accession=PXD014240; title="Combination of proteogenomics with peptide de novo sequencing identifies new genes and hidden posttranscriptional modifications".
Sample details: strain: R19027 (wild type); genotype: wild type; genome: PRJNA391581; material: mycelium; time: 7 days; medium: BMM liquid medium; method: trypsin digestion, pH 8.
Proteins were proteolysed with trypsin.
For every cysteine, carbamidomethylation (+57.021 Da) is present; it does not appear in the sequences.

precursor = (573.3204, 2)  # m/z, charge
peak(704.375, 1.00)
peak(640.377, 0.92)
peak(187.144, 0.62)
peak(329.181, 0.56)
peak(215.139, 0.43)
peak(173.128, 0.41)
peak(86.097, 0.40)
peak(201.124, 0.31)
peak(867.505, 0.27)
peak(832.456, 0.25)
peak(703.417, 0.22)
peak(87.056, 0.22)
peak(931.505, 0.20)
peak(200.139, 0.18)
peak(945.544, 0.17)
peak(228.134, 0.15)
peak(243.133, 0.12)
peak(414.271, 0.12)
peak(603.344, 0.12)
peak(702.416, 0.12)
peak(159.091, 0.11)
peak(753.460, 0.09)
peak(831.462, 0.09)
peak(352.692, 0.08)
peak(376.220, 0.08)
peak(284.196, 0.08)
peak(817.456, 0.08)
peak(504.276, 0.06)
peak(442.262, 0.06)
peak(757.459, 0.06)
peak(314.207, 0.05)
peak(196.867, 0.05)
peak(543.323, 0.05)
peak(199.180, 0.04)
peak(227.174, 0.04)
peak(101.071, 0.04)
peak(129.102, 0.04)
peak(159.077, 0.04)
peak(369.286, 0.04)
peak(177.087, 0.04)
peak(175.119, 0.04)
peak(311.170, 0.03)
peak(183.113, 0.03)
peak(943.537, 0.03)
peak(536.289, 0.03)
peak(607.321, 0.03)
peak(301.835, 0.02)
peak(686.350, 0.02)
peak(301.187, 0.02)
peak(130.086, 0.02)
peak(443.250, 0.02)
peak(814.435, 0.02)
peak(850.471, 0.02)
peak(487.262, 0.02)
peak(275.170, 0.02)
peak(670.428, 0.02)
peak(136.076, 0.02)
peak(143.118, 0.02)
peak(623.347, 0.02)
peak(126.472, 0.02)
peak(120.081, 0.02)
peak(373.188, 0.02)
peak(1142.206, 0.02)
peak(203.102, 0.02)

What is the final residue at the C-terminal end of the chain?
Arginine, symbol R.

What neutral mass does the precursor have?
In daltons, 1144.626, from (m/z − 1.00728) × 2.

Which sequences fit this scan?
TLNLPATLM(ox)R, probability 0.99

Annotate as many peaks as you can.
175.12,y1
536.29,y4
607.32,y5
704.38,y6
352.69,y6++
817.46,y7
931.51,y8
215.14,b2
329.18,b3
442.26,b4
543.32,y5-CH4SO
640.38,y6-CH4SO
753.46,y7-CH4SO
867.51,y8-CH4SO
311.17,b3-H2O
187.14,a2
301.19,a3
414.27,a4
200.14,internal LN-CO
228.13,internal LN
86.10,imm L/I
87.06,imm N